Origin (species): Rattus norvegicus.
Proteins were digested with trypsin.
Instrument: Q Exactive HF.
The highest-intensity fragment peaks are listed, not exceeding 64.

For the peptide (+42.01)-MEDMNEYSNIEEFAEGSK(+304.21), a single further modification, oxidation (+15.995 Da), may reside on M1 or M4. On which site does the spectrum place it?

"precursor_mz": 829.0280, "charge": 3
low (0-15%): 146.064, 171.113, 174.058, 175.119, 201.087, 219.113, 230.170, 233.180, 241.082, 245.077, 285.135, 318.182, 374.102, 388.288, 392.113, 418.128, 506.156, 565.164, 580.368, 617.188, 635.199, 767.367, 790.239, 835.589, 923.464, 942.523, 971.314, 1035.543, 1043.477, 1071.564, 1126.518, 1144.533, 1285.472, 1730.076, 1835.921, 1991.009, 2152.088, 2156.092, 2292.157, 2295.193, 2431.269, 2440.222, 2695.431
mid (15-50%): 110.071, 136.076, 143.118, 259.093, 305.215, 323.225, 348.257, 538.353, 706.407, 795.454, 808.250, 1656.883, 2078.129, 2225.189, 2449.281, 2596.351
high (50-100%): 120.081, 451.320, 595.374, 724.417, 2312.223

So it is M4: (+42.01)-MEDM(+15.99)NEYSNIEEFAEGSK(+304.21). Take b1 at 174.058 and b3 at 418.128: this evidence fits M4 and not M1.

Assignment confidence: secure, 99%
Ions assigned:
| m/z | ion |
|---|---|
| 120.081 | immonium F |
| 136.076 | immonium Y |
| 146.064 | a1 |
| 174.058 | b1 |
| 201.087 | int(AE) |
| 219.113 | int(FA) |
| 241.082 | int(EE-H2O) |
| 245.077 | int(ED) |
| 259.093 | int(EE) |
| 305.215 | whole tag |
| 374.102 | int(EDM(+15.99)-H2O) |
| 392.113 | int(EDM(+15.99)) |
| 418.128 | b3 |
| 451.320 | y1 |
| 506.156 | int(EDM(+15.99)N) |
| 538.353 | y2 |
| 565.164 | b4 |
| 595.374 | y3 |
| 706.407 | y4-H2O |
| 724.417 | y4 |
| 790.239 | b6-H2O |
| 795.454 | y5 |
| 808.250 | b6 |
| 942.523 | y6 |
| 971.314 | b7 |
| 1071.564 | y7 |
| 1285.472 | b10 |